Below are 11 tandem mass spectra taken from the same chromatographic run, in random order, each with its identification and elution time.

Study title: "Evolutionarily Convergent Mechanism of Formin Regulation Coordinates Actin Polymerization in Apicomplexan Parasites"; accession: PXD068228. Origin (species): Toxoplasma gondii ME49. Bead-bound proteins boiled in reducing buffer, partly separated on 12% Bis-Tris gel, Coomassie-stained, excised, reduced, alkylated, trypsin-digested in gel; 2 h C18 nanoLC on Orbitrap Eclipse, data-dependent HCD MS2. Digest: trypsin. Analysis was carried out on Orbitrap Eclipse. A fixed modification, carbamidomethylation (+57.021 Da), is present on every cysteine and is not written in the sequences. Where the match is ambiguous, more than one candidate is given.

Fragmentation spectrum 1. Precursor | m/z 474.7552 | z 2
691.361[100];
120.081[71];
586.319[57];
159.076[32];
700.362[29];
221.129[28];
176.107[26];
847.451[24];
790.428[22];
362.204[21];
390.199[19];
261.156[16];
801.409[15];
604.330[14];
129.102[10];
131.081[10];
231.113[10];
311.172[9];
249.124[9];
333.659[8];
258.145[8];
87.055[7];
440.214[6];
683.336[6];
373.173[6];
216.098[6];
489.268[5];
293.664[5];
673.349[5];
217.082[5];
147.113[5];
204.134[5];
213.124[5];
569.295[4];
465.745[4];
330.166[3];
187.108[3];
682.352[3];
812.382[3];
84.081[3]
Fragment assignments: [(147.113, "y1"), (204.134, "y2"), (261.156, "y3"), (362.204, "y4"), (604.330, "y6"), (691.361, "y7"), (790.428, "y8"), (847.451, "y9"), (159.076, "b2"), (258.145, "b3"), (129.102, "y1-H2O"), (187.108, "y2-NH3"), (586.319, "y6-H2O"), (293.664, "y6-H2O(2+)"), (673.349, "y7-H2O"), (569.295, "b6-H2O"), (131.081, "a2"), (465.745, "prec-H2O(2+)"), (216.098, "internal TGG"), (217.082, "internal SE"), (330.166, "internal SEL"), (373.173, "internal GVSE"), (84.081, "imm K-NH3")]
Proposed peptide: TGVSELTGGK
Match confidence: secure, 99%
Further peaks fit a co-eluting peptide: FTNPVNEK/2 at m/z 474.74, with b2 249.124, y3 390.199, y4 489.268, y6 700.362, y7 801.409
Retention time: 23.1 min

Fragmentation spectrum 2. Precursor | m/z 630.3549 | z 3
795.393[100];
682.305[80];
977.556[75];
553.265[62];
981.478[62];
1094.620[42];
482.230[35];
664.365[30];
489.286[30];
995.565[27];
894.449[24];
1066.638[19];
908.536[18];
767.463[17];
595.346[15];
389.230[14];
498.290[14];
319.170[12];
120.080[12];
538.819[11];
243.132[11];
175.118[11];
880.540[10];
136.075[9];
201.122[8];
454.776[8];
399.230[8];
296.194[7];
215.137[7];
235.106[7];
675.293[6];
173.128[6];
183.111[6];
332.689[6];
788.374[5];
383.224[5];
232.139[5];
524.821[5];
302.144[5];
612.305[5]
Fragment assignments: [(175.118, "y1"), (232.139, "y2"), (319.170, "y3"), (482.230, "y4"), (553.265, "y5"), (682.305, "y6"), (795.393, "y7"), (894.449, "y8"), (981.478, "y9"), (399.230, "b3"), (595.346, "b5"), (908.536, "b8"), (454.776, "b8(2+)"), (995.565, "b9"), (498.290, "b9(2+)"), (302.144, "y3-NH3"), (664.365, "b6-H2O"), (332.689, "b6-H2O(2+)"), (389.230, "b7-H2O(2+)"), (977.556, "b9-H2O"), (489.286, "b9-H2O(2+)"), (538.819, "b10-H2O(2+)"), (173.128, "internal SL-CO"), (183.111, "internal SL-H2O"), (201.122, "internal SL"), (215.137, "internal LE-CO"), (235.106, "internal AY"), (243.132, "internal LE"), (136.075, "imm Y")]
Proposed peptide: RLEPVSLLSVIEAYSGR
Match confidence: secure, 99%
Retention time: 107.8 min

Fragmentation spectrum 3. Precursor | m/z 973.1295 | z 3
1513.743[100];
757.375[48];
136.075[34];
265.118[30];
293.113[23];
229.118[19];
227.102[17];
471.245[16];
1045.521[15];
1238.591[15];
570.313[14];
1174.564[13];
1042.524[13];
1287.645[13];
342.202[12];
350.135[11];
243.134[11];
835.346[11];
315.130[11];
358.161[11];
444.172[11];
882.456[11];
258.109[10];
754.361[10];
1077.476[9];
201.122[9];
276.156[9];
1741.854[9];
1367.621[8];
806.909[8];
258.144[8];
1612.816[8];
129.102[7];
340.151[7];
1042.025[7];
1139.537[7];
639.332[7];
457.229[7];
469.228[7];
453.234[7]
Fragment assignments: [(276.156, "y2"), (639.332, "y5"), (754.361, "y6"), (882.456, "y7"), (1045.521, "y8"), (1174.564, "y9"), (1287.645, "y10"), (1513.743, "y12"), (757.375, "y12(2+)"), (1612.816, "y13"), (806.909, "y13(2+)"), (1741.854, "y14"), (1042.025, "y17(2+)"), (293.113, "b2"), (350.135, "b3"), (835.346, "b7"), (1077.476, "b9"), (129.102, "y1-H2O"), (258.144, "y2-H2O"), (265.118, "a2"), (201.122, "internal EV-CO"), (227.102, "internal PE"), (229.118, "internal EV"), (243.134, "internal IE"), (258.109, "internal EQ"), (315.130, "internal GEQ"), (340.151, "internal EVE-H2O"), (342.202, "internal EVI"), (358.161, "internal EVE"), (444.172, "internal EGEQ"), (457.229, "internal EVEV"), (469.228, "internal PEIE"), (471.245, "internal EVIE"), (136.075, "imm Y"), (1042.524, "y17(2+) iso1")]
Proposed peptide: YEGEQEVIEVEVPEIEYKDTYVEK
Match confidence: probable, 90%
Retention time: 84.7 min

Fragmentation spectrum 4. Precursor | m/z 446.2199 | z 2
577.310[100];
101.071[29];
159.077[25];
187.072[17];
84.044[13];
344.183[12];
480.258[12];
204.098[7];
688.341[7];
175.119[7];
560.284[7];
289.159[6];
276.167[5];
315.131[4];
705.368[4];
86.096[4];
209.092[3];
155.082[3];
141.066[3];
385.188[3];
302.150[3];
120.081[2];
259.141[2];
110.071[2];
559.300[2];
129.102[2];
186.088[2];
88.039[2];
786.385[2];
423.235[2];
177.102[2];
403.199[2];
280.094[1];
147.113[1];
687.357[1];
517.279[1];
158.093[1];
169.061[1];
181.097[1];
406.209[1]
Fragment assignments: [(175.119, "y1"), (276.167, "y2"), (423.235, "y3"), (480.258, "y4"), (577.310, "y5"), (289.159, "y5(2+)"), (705.368, "y6"), (187.072, "b2"), (315.131, "b3"), (158.093, "y1-NH3"), (259.141, "y2-NH3"), (406.209, "y3-NH3"), (559.300, "y5-H2O"), (560.284, "y5-NH3"), (687.357, "y6-H2O"), (688.341, "y6-NH3"), (344.183, "y6-H2O(2+)"), (169.061, "b2-H2O"), (88.039, "a1"), (159.077, "a2"), (155.082, "internal PG"), (302.150, "internal PGF"), (403.199, "internal PGFT"), (84.044, "imm Q-NH3"), (101.071, "imm Q"), (120.081, "imm F")]
Proposed peptide: DAQPGFTR
Match confidence: secure, 99%
Retention time: 17.8 min

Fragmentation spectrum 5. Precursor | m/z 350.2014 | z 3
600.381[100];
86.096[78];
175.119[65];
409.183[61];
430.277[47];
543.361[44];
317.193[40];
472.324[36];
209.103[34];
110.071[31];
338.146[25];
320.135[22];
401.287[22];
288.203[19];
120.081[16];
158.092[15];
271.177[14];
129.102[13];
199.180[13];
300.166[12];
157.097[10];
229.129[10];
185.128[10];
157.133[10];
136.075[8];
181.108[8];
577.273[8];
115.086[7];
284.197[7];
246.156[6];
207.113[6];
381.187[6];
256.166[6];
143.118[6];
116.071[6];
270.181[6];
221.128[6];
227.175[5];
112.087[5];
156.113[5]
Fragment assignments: [(175.119, "y1"), (288.203, "y2"), (401.287, "y3"), (472.324, "y4"), (543.361, "y5"), (209.103, "b2"), (338.146, "b3"), (409.183, "b4"), (577.273, "b6"), (158.092, "y1-NH3"), (271.177, "y2-NH3"), (320.135, "b3-H2O"), (181.108, "a2"), (381.187, "a4"), (157.133, "internal AL-CO"), (185.128, "internal AL"), (199.180, "internal LL-CO"), (227.175, "internal LL"), (256.166, "internal AAL"), (86.096, "imm L/I"), (110.071, "imm H"), (112.087, "imm R-NH3")]
Proposed peptide: HAEAPAALLR
Match confidence: secure, 99%
Retention time: 26.8 min

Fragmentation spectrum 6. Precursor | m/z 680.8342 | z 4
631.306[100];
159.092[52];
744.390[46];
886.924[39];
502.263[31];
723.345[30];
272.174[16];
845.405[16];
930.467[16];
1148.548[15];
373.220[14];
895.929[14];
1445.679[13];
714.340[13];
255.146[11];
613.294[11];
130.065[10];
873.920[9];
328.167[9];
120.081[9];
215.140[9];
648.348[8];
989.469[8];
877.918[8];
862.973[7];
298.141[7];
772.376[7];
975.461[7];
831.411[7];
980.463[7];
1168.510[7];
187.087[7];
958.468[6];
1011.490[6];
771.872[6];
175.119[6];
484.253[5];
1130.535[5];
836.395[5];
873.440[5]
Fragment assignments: [(175.119, "y1"), (272.174, "y2"), (373.220, "y3"), (502.263, "y4"), (631.306, "y5"), (744.390, "y6"), (930.467, "y7"), (1011.490, "b8"), (1148.548, "b9"), (1445.679, "b12"), (723.345, "b12(2+)"), (771.872, "b13(2+)"), (845.405, "b14(2+)"), (895.929, "b15(2+)"), (255.146, "y2-NH3"), (484.253, "y4-H2O"), (1130.535, "b9-H2O"), (714.340, "b12-H2O(2+)"), (836.395, "b14-H2O(2+)"), (886.924, "b15-H2O(2+)"), (980.463, "b16-NH3(2+)"), (215.140, "a2"), (298.141, "internal PAE"), (120.081, "imm F"), (159.092, "imm W"), (772.376, "b13(2+) iso1")]
Proposed peptide: EIDLFHQQHPAEPFTWIEETPR
Match confidence: secure, 99%
Retention time: 91.2 min

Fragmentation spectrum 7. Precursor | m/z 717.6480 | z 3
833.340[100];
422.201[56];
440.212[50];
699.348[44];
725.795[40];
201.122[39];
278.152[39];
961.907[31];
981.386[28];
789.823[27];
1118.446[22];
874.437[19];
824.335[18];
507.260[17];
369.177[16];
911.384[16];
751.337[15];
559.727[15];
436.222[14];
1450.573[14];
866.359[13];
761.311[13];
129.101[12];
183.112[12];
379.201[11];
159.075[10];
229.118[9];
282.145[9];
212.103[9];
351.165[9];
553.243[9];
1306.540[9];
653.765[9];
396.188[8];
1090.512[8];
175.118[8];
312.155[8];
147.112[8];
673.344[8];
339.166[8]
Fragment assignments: [(175.118, "y1"), (751.337, "y6"), (866.359, "y7"), (981.386, "y8"), (1118.446, "y9"), (559.727, "y9(2+)"), (1306.540, "y11"), (653.765, "y11(2+)"), (1450.573, "y13"), (725.795, "y13(2+)"), (761.311, "y14(2+)"), (789.823, "y15(2+)"), (833.340, "y16(2+)"), (911.384, "y18(2+)"), (961.907, "y19(2+)"), (229.118, "b2"), (824.335, "y16-H2O(2+)"), (312.155, "b3-H2O"), (369.177, "b4-H2O"), (201.122, "a2"), (159.075, "internal TG")]
Proposed peptide: EVTGVSGASGSTHDDETVSCR
Match confidence: secure, 99%
Retention time: 21.8 min

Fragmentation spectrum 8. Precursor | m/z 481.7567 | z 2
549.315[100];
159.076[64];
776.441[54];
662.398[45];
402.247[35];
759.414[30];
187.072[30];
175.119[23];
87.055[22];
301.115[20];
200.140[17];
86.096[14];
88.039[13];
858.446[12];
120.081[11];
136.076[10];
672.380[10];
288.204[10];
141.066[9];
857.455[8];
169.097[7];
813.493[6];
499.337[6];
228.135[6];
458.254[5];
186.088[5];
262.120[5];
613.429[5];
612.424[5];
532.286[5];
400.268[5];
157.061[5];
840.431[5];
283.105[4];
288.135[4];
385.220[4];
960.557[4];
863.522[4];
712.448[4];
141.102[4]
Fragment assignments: [(175.119, "y1"), (288.204, "y2"), (402.247, "y3"), (549.315, "y4"), (662.398, "y5"), (776.441, "y6"), (187.072, "b2"), (301.115, "b3"), (385.220, "y3-NH3"), (532.286, "y4-NH3"), (759.414, "y6-NH3"), (283.105, "b3-H2O"), (88.039, "a1"), (159.076, "a2"), (186.088, "internal AN"), (200.140, "internal NL-CO"), (228.135, "internal NL"), (262.120, "internal FN"), (86.096, "imm L/I"), (87.055, "imm N"), (120.081, "imm F")]
Proposed peptide: DANLFNLR
Match confidence: secure, 99%
Retention time: 68.6 min

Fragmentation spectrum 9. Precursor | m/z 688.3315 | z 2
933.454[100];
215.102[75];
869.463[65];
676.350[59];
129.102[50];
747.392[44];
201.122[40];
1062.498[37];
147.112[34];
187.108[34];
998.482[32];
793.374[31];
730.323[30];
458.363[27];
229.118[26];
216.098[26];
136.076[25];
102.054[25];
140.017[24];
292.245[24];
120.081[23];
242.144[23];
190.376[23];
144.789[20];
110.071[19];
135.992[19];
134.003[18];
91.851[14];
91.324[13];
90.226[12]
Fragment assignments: [(147.112, "y1"), (676.350, "y5"), (747.392, "y6"), (933.454, "y8"), (1062.498, "y9"), (215.102, "b2"), (129.102, "y1-H2O"), (187.108, "a2"), (102.054, "imm E")]
Proposed peptide: VDVEGEAPM[Oxidation]VWK
Match confidence: secure, 99%
Retention time: 59.5 min

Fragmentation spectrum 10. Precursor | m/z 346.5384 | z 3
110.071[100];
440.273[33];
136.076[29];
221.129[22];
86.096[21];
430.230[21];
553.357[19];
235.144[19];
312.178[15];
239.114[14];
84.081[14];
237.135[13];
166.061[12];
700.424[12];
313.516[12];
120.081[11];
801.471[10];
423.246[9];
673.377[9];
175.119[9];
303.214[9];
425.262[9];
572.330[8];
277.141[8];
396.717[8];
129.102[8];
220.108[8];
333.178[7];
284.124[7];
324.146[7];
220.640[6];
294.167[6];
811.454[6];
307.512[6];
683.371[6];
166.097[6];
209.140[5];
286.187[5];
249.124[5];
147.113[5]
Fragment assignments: [(147.113, "y1"), (303.214, "y2"), (440.273, "y3"), (220.640, "y3(2+)"), (553.357, "y4"), (700.424, "y5"), (801.471, "y6"), (313.516, "y7(3+)"), (237.135, "b2"), (129.102, "y1-H2O"), (286.187, "y2-NH3"), (423.246, "y3-NH3"), (209.140, "a2"), (221.129, "internal TF-CO"), (239.114, "internal HT"), (249.124, "internal TF"), (294.167, "internal HR"), (84.081, "imm K-NH3"), (86.096, "imm L/I"), (110.071, "imm H"), (120.081, "imm F")]
Proposed peptide: VHTFIHRK
Match confidence: secure, 99%
Retention time: 12.4 min

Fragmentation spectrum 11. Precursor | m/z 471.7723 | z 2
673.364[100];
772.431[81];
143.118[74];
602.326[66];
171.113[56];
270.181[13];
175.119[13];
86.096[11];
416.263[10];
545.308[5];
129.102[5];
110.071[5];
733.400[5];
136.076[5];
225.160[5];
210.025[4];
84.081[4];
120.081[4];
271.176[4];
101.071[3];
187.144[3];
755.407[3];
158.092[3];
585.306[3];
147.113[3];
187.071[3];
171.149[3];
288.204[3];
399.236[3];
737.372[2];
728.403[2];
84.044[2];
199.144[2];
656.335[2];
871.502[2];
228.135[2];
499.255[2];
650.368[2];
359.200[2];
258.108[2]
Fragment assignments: [(175.119, "y1"), (288.204, "y2"), (416.263, "y3"), (545.308, "y4"), (602.326, "y5"), (673.364, "y6"), (772.431, "y7"), (871.502, "y8"), (171.113, "b2"), (270.181, "b3"), (158.092, "y1-NH3"), (271.176, "y2-NH3"), (399.236, "y3-NH3"), (656.335, "y6-NH3"), (755.407, "y7-NH3"), (143.118, "a2"), (171.149, "internal VV-CO"), (187.071, "internal GE"), (199.144, "internal VV"), (228.135, "internal VAG"), (258.108, "internal EQ"), (84.044, "imm E-H2O"), (86.096, "imm L/I"), (101.071, "imm Q")]
Proposed peptide: AVVAGEQLR
Match confidence: secure, 99%
Retention time: 23.1 min